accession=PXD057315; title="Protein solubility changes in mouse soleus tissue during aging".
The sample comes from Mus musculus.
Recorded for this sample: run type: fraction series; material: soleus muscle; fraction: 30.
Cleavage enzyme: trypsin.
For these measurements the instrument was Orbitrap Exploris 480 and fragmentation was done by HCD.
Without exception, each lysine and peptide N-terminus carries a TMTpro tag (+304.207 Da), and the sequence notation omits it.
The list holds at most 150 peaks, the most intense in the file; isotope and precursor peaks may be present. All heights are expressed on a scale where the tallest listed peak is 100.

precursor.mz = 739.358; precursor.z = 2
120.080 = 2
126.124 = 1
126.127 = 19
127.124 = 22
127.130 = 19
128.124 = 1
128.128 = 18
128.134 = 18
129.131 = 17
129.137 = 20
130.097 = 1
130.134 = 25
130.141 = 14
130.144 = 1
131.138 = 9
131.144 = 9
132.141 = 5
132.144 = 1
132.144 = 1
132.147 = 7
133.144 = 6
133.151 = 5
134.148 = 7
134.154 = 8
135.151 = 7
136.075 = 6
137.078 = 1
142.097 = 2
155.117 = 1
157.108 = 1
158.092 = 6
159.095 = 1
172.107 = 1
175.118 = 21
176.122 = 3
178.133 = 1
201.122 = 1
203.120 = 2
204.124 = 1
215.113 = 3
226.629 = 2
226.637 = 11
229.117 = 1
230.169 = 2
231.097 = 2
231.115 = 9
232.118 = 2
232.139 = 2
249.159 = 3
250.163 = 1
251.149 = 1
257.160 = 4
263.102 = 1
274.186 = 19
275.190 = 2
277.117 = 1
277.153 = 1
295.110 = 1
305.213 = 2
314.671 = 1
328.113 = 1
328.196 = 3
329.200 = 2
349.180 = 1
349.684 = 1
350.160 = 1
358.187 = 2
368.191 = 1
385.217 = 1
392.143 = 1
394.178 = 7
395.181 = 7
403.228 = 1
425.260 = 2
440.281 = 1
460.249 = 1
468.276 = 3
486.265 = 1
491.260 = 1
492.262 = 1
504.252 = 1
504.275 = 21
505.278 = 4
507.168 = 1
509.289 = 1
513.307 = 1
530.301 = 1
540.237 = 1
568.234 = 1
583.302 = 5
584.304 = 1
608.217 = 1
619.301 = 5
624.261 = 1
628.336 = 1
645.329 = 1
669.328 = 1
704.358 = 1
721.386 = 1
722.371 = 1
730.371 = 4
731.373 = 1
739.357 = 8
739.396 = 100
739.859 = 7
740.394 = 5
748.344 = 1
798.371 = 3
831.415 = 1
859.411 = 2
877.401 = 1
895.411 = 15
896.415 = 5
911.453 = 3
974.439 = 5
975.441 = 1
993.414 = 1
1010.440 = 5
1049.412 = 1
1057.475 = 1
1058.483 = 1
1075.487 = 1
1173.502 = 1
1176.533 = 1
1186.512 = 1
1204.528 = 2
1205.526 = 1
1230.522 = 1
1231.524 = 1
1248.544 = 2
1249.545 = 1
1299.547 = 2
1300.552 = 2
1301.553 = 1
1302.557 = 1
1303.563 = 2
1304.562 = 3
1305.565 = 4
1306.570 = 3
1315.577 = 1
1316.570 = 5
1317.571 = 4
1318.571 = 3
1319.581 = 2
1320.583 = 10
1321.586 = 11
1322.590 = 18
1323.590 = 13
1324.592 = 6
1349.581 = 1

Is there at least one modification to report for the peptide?
Negative.

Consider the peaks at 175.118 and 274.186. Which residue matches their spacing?
They sit 99.068 apart, and that matches valine (V) (residue mass 99.068).

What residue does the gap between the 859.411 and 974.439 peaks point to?
A difference of 115.028 is observed; it matches aspartate (D), residue mass 115.027.

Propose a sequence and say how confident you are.
YDFEDTEVR
Conf.: secure
Alternative assignments: none

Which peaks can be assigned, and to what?
immonium F = 120.080; reporter = 126.124; reporter = 126.127; reporter = 127.124; reporter = 127.130; reporter = 128.124; reporter = 128.128; reporter = 128.134; reporter = 129.131; reporter = 129.137; reporter = 130.134; reporter = 130.141; reporter = 130.144; reporter = 131.138; reporter = 131.144; reporter = 132.141; reporter = 132.144; reporter = 132.144; reporter = 132.147; reporter = 133.144; reporter = 133.151; reporter = 134.148; reporter = 134.154; reporter = 135.151; immonium Y = 136.075; immonium Y 13C = 137.078; y(1)-H2O = 157.108; y(1)-NH3 = 158.092; y(1)-NH3 13C = 159.095; y(1) = 175.118; y(1) 13C = 176.122; int EV-CO = 201.122; int EV = 229.117; int TE = 231.097; y(2)-NH3 = 257.160; int DF = 263.102; y(2) = 274.186; y(2) 13C = 275.190; int FE = 277.117; intact tag = 305.213; y(3)-H2O = 385.217; int DFE = 392.143; y(3) = 403.228; a(1) = 440.281; b(1) = 468.276; y(4)-H2O = 486.265; y(4) = 504.275; y(4) 13C = 505.278; int DFED = 507.168; b(2) = 583.302; b(2) 13C = 584.304; y(5) = 619.301; b(3) = 730.371; b(3) 13C = 731.373; precursor++ = 739.357; precursor++ 13C = 739.859; y(6) = 748.344; a(4) = 831.415; b(4) = 859.411; y(7)-H2O = 877.401; y(7) = 895.411; y(7) 13C = 896.415; b(5) = 974.439; b(5) 13C = 975.441; y(8)-NH3 = 993.414; y(8) = 1010.440; b(6)-H2O = 1057.475; b(6)-H2O 13C = 1058.483; b(6) = 1075.487; a(7) = 1176.533; b(7)-H2O = 1186.512; b(7) = 1204.528; b(7) 13C = 1205.526

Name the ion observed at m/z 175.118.
That's y(1) at m/z 175.118, in other words the last residue (R), charge 1+.

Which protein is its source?
Voltage-dependent L-type calcium channel subunit alpha-1S (Cacna1s, Q02789), residues 585 to 593.

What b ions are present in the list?
b1, b2, b3, b4, b5, b6 and b7.